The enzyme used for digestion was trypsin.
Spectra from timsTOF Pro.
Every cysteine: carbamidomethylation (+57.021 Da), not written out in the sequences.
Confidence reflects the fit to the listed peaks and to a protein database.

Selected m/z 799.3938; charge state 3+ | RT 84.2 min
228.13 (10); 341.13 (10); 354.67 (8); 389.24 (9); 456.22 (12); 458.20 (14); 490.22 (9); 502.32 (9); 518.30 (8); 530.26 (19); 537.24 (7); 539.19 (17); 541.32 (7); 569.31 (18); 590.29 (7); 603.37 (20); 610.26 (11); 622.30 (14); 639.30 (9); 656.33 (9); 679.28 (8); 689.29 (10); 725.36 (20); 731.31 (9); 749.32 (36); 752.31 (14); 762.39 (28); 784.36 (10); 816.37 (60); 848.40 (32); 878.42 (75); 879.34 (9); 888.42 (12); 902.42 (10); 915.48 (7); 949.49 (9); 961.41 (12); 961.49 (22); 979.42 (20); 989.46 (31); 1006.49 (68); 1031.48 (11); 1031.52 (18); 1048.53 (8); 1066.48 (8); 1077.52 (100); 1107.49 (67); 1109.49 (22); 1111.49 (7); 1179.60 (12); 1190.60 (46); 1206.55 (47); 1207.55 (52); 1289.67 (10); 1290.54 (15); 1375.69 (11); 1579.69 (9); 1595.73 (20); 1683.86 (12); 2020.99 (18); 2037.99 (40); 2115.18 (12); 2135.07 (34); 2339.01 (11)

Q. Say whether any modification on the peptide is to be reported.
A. No, nothing to report.

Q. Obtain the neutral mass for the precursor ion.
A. The value is 2395.160 Da, the product of (m/z − 1.00728) and 3.

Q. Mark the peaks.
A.
y3 +ELK 389.24
y4 +I 502.32
y5 +T 603.37
y7 +DC 878.42
y8 +Q 1006.49
y9 +A 1077.52
y10 +L 1190.60
y11 +V 1289.67
y17 2037.99
b2 +IN 228.13
b4 +MP 456.22
b5 +L 569.31
b6 +S 656.33
b7 +C 816.37
b8 +Y 979.42
b9 +Q 1107.49
b10 +V 1206.55
y8-NH3 989.46
y9-H2O²⁺ 530.26
y17-NH3 2020.99
b6-NH3 639.30
b8-H2O 961.41
a5 541.32
internal PLSC 458.20
internal SCYQ 539.19
internal PLSCYQ 749.32
b10 iso1 1207.55

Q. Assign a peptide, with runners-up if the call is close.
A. INMPLSCYQVLAQDCTIELK [high, 99%]

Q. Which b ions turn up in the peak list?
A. b2, b4, b5, b6, b7, b8, b9 and b10.